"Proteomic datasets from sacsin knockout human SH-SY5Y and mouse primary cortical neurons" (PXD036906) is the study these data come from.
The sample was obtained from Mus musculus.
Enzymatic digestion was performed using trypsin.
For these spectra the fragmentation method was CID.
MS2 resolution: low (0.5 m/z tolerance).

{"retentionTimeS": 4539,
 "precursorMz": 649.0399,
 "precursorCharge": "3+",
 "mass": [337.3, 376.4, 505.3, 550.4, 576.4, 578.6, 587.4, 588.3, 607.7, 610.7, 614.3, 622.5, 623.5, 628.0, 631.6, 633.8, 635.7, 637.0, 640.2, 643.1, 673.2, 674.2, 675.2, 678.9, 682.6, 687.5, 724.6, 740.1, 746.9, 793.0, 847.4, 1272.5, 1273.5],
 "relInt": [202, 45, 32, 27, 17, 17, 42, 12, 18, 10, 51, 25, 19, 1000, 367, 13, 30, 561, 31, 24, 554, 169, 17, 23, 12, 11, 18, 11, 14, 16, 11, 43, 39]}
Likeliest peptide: [TMT6plex]-IEVQFPETVPAEK[TMT6plex] [very high, 99%]
Chemical formula: C84[13C]8H147N17[15N]2O26
Theoretical neutral mass: 1944.0974 Da
Error: +0.3 ppm
Intensity explained: 79%
Bonds covered: 5 of 12
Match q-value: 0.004
Protein match: Contactin-4 (Cntn4, Q69Z26)
Protein's organism: Mus musculus
Measured neutral mass: 1944.098 Da
Residues the ladder does not order: I1-F5, P6-T8, P10-A11
Peaks accounted for:
m/z 337.3: y4(2+)
m/z 376.4: y1
m/z 505.3: y2
m/z 550.4: y8(2+)
m/z 587.4: b8(2+)
m/z 628.0: b9-H2O(2+)
m/z 637.0: b9(2+)
m/z 643.1: precursor-H2O(3+)
m/z 673.2: y4
m/z 674.2: y4 M+1
m/z 678.9: y10-H2O(2+)
m/z 1272.5: b9
m/z 1273.5: b9 M+1